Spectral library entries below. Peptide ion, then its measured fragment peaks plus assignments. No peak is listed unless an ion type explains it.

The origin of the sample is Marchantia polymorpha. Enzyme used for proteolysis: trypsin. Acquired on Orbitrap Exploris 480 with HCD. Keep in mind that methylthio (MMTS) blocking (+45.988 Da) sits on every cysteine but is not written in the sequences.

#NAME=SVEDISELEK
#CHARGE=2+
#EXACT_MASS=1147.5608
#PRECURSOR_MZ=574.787
     Ion m/z       height          ion
--------------------------------------
     129.102           56       y1-H2O
     130.086           33       y1-NH3
     147.113           70           y1
     159.113         1000           a2
     187.107          228           b2
     199.071           30 internal SE-H2O
     201.123           40  internal IS
     211.107           14 internal VE-H2O
     217.082           45  internal SE
     227.066           18 internal ED-H2O
     229.118           21  internal VE
     243.134           21  internal EL
     245.076           50  internal ED
     258.144           42       y2-H2O
     276.155           56           y2
     312.155           32 internal ISE-H2O
     316.150           21           b3
     330.165           49 internal ISE
     340.150           14 internal EDI-H2O
     358.159           19 internal EDI
     389.238           82           y3
     431.179           19           b4
     445.190           26 internal EDIS
     459.207           19 internal SELE
     500.275           16       y4-H2O
     518.281           39           y4
     605.313          147           y5
     718.396           69           y6
     833.424          106           y7
     855.399           34       b8-H2O
     944.455           50       y8-H2O
     962.466          221           y8
END
Posterior probability: 0.99